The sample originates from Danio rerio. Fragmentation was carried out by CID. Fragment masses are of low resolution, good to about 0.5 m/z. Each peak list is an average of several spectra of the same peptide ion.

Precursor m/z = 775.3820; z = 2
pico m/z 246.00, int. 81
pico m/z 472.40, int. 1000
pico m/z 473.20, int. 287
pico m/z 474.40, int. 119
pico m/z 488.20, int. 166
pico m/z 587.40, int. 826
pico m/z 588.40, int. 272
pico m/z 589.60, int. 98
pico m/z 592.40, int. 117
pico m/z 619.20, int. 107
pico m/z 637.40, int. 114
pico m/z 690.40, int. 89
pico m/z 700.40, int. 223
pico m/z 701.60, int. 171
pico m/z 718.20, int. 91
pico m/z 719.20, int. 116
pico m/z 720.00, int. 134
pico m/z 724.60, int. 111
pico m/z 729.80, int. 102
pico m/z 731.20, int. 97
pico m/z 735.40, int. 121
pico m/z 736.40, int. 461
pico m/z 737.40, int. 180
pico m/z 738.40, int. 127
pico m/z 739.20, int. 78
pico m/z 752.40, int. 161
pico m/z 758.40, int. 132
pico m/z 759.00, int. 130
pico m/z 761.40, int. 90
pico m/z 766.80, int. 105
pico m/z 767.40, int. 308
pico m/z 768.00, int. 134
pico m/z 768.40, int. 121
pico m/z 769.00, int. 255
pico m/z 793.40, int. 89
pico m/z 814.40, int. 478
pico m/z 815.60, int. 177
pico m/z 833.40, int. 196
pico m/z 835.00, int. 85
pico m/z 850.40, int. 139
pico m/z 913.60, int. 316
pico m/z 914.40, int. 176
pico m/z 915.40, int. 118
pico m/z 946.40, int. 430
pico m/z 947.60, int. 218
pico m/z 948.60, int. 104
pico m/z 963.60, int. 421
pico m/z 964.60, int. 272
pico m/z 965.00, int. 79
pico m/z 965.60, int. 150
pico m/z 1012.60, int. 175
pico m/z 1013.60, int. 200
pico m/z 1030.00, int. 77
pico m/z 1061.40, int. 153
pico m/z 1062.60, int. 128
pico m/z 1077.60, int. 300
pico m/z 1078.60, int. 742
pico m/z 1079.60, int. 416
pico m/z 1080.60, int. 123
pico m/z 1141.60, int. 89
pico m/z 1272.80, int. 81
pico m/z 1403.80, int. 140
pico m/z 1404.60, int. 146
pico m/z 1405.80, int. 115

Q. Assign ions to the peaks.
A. 472.40 y4, 473.20 y4 isotope, 587.40 y5, 588.40 y5 isotope, 637.40 b6, 700.40 y6, 736.40 b7, 737.40 b7 isotope, 814.40 y7, 815.60 y7 isotope, 833.40 b8-17, 850.40 b8, 913.60 y8, 914.40 y8 isotope, 963.60 b9, 964.60 b9 isotope, 1012.60 y9, 1078.60 b10, 1079.60 b10 isotope, 1141.60 y10, 1272.80 y11, 1403.80 b13

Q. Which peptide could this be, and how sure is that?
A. GGYMEVVNLDPEVK, 99%

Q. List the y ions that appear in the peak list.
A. y4, y5, y6, y7, y8, y9, y10 and y11.